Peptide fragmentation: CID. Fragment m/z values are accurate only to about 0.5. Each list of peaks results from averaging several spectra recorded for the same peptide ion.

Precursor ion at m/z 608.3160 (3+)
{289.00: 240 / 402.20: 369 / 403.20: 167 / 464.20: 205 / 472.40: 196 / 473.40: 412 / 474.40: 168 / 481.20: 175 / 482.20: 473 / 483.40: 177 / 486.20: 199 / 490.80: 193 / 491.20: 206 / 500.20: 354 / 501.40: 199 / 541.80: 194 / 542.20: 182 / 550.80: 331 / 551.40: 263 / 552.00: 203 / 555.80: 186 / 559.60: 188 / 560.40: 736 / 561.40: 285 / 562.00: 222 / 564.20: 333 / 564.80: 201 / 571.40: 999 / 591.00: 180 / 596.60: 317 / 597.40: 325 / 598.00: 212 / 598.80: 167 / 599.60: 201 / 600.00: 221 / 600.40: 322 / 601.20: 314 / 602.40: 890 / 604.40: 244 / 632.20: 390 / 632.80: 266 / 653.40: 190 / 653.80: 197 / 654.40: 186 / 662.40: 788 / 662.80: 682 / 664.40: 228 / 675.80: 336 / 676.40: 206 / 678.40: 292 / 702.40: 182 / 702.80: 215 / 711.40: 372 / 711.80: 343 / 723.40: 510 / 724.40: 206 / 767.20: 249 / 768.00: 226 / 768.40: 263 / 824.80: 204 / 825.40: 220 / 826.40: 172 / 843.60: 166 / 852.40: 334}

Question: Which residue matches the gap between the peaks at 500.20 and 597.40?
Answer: The match is proline (P): gap 97.20, residue mass 97.05.

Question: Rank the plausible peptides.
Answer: EKLEPVFQEYSALNR
Posterior probability: 99%
Next best: nothing close

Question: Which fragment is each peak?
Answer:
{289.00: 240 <y2> / 402.20: 369 <y3> / 403.20: 167 <n/a> / 464.20: 205 <n/a> / 472.40: 196 <n/a> / 473.40: 412 <y4> / 474.40: 168 <y4 isotope> / 481.20: 175 <n/a> / 482.20: 473 <n/a> / 483.40: 177 <n/a> / 486.20: 199 <b8^2> / 490.80: 193 <y8^2> / 491.20: 206 <n/a> / 500.20: 354 <b4> / 501.40: 199 <n/a> / 541.80: 194 <n/a> / 542.20: 182 <n/a> / 550.80: 331 <b9^2> / 551.40: 263 <n/a> / 552.00: 203 <n/a> / 555.80: 186 <n/a> / 559.60: 188 <n/a> / 560.40: 736 <y5> / 561.40: 285 <y5 isotope> / 562.00: 222 <n/a> / 564.20: 333 <y9^2> / 564.80: 201 <n/a> / 571.40: 999 <n/a> / 591.00: 180 <n/a> / 596.60: 317 <n/a> / 597.40: 325 <b5> / 598.00: 212 <n/a> / 598.80: 167 <n/a> / 599.60: 201 <n/a> / 600.00: 221 <n/a> / 600.40: 322 <n/a> / 601.20: 314 <n/a> / 602.40: 890 <precursor-18^3> / 604.40: 244 <n/a> / 632.20: 390 <b10^2> / 632.80: 266 <n/a> / 653.40: 190 <n/a> / 653.80: 197 <n/a> / 654.40: 186 <n/a> / 662.40: 788 <y11^2> / 662.80: 682 <n/a> / 664.40: 228 <n/a> / 675.80: 336 <b11^2> / 676.40: 206 <n/a> / 678.40: 292 <b6-18> / 702.40: 182 <n/a> / 702.80: 215 <n/a> / 711.40: 372 <b12^2> / 711.80: 343 <n/a> / 723.40: 510 <y6> / 724.40: 206 <y6 isotope> / 767.20: 249 <n/a> / 768.00: 226 <n/a> / 768.40: 263 <n/a> / 824.80: 204 <n/a> / 825.40: 220 <n/a> / 826.40: 172 <n/a> / 843.60: 166 <b7> / 852.40: 334 <y7>}

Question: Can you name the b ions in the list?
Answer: b4, b5, b7, b8, b9, b10, b11 and b12.